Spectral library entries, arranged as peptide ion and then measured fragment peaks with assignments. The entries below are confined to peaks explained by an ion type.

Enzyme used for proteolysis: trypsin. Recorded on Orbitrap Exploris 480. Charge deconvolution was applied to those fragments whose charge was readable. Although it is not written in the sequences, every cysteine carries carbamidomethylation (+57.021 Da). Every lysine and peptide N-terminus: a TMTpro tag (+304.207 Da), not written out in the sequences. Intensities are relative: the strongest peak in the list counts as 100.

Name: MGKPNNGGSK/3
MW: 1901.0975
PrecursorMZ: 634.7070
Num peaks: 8
305.214 100 cleaved tag
436.253 75 b1+
595.373 19 y3+
652.394 55 y4+
733.932 22 y9++
766.439 45 y5+
925.577 20 b3+
977.532 88 y7+
Probability: 0.99

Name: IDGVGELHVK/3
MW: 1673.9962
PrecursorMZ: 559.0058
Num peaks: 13
110.071 100 immonium H
237.134 4 internal-HV
305.213 7 cleaved tag
344.226 5 y3++
451.319 64 y1+
533.325 20 b2+
550.387 64 y2+
590.346 11 b3+
687.446 21 y3+
689.413 9 b4+
746.435 14 b5+
875.477 49 b6+
988.561 20 b7+
Probability: 0.99

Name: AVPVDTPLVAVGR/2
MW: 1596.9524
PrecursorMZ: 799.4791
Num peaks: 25
112.086 2 immonium R-NH3
175.118 7 y1+
183.149 4 internal-PL-CO
211.143 3 internal-PL
232.140 3 y2+
305.213 17 cleaved tag
310.211 5 internal-PLV
312.154 2 internal-PVD
348.256 13 a1+
376.251 65 b1+
402.244 5 y4+
447.323 9 a2+
475.319 55 b2+
480.315 2 internal-PLVAV
623.337 3 internal-PVDTPL
671.437 3 b4+
711.449 10 y7+
786.465 16 b5+
812.495 86 y8+
869.503 2 b6-H2O+
887.515 11 b6+
927.518 9 y9+
1123.643 79 y11+
1222.710 16 y12+
1597.953 100 p+
Probability: 0.90